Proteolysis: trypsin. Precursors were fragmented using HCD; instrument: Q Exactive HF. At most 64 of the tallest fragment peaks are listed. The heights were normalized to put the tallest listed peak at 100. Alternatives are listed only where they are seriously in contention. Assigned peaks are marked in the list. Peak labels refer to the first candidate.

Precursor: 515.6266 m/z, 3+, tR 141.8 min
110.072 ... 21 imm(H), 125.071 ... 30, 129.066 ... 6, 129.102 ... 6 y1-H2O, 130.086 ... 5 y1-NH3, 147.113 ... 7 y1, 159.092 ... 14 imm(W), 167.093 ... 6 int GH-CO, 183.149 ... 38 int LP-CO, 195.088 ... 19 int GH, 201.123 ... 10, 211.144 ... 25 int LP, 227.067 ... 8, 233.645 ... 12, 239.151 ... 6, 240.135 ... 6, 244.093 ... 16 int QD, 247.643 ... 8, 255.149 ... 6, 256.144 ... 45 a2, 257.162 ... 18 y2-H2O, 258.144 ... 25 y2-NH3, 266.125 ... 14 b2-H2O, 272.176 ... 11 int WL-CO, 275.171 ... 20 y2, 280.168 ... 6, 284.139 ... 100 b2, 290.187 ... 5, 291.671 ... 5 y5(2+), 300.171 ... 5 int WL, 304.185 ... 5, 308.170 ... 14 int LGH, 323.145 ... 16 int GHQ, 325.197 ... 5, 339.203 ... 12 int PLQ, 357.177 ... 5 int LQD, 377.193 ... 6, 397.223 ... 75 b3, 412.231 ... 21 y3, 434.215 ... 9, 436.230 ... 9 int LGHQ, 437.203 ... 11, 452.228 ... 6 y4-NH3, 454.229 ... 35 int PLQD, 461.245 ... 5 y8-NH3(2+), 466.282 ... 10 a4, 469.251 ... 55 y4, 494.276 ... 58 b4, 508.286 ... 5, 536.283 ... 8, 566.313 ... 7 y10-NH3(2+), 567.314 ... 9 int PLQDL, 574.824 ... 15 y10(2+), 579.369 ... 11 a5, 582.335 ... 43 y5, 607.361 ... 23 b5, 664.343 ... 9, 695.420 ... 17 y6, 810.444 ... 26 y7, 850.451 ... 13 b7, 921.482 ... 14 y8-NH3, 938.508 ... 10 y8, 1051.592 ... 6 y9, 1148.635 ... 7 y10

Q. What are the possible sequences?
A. PWLPLQDLLGHQK (very strong, 99%)

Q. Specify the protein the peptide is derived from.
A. Putative UDP-glucuronosyltransferase ugt-58 (ugt-58, Q20086, Caenorhabditis elegans), residues 348 to 360.